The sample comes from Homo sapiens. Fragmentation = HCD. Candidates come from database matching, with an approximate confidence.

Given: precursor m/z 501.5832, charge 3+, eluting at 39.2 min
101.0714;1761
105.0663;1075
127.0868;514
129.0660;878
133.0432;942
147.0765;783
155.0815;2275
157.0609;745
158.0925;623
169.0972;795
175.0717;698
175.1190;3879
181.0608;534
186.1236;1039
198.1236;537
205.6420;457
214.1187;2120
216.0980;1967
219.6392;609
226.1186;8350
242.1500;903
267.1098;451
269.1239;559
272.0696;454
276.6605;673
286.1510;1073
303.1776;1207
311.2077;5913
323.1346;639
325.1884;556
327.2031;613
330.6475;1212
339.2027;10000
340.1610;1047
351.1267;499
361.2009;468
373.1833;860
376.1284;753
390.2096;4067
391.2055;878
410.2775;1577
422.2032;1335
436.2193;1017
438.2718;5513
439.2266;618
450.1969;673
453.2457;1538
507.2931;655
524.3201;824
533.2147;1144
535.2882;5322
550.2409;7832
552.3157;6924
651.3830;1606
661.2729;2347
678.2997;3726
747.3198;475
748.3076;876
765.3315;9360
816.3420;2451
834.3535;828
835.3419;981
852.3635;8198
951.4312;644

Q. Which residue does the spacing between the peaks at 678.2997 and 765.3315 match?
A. With a residue mass of 87.0320, serine (S) matches the gap of 87.0318.

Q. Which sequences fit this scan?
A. PGAIVNVSSQC[+57.0215]SQR
Match probability: 99%

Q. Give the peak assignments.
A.
ion	m/z
b4	339.20
y6	765.33
b3	226.12
y7	852.36
y4	550.24
b6	552.32
a4	311.21
b5	438.27
b6-NH3	535.29
y3	390.21
y1	175.12
y5	678.30
y5-NH3	661.27
b2	155.08
internal VN	214.12
internal SQ	216.10
imm Q	101.07
b7	651.38
a5	410.28
y5-H2O(2+)	330.65
y2	303.18
y4-NH3	533.21
y2-NH3	286.15
internal VN-CO	186.12
y7-NH3	835.34
imm C(cam)	133.04
internal GAI	242.15
internal GA	129.07
y6-NH3	748.31
y3-NH3	373.18
y7-H2O	834.35
a6	524.32
internal SS-CO	147.08
internal SQC[+57.0215]	376.13
internal SS-H2O	157.06
internal SS	175.07
y8	951.43
y1-NH3	158.09
internal IVN	327.20
a3	198.12
a2	127.09
y6-H2O	747.32
y4-NH3(2+)	267.11

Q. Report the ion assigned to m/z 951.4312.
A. The signal at m/z 951.4312 corresponds to y8, namely the last 8 residues (VSSQCSQR), charge 1+.

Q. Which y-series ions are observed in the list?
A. y1, y2, y3, y4, y5, y6, y7 and y8.

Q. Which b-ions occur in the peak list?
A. b2, b3, b4, b5, b6 and b7.

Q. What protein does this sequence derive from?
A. L-xylulose reductase (DCXR, Q7Z4W1), residues 128 to 141.